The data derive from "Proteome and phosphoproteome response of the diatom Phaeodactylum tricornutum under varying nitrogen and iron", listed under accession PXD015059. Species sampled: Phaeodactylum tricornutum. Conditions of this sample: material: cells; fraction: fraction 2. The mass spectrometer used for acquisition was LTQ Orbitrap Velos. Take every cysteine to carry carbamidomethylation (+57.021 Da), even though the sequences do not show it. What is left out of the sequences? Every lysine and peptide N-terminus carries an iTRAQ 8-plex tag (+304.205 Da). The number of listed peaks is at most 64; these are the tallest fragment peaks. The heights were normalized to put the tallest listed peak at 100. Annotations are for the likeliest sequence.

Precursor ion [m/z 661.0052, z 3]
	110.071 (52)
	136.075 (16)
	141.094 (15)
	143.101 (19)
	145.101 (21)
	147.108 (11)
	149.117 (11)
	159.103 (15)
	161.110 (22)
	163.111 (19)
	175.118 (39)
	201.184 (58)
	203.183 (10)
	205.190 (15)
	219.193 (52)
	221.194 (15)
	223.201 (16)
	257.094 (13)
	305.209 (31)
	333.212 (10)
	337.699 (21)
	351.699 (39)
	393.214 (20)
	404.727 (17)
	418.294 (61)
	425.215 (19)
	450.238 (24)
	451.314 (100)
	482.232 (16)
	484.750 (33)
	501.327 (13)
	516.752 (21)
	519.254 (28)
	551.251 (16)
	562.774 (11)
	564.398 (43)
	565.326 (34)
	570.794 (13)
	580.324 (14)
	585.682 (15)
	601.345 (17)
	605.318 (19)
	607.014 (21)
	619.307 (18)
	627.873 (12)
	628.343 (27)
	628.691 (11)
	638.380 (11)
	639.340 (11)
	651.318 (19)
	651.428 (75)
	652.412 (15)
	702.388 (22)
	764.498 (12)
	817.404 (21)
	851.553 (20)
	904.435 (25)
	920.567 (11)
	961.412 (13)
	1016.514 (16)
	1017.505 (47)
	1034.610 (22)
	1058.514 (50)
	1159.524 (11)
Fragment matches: 451.314 y1, 564.398 y2, 651.428 y3, 764.498 y4, 851.553 y5, 418.294 b1, 565.326 b2, 702.388 b3, 351.699 b3++, 425.215 b4++, 482.232 b5++, 920.567 y6-H3PO4, 1034.610 y7-H3PO4, 501.327 b2-CH4SO, 638.380 b3-CH4SO, 516.752 b6-H3PO4++, 628.343 precursor-H3PO4+++, 110.071 imm. H, 305.209 tag ion
Call: LM[+15.9949]HM[+15.9949]NS[+79.9663]SLSLK (95%); else LM[+15.9949]HM[+15.9949]NSS[+79.9663]LSLK (5%)
Positional isomers that this scan does not fully resolve.
PTMs: oxidation on M2, oxidation on M4 and phosphorylation on S6
Formula: C67[13C]14H142N21[15N]2O27PS2
Monoisotopic mass: 1980.0035 Da
Precursor error: -4.9 ppm
Backbone bonds with an ion: 10 of 10
Neutral mass: 1979.994 Da
Order not fixed by the main ion series: none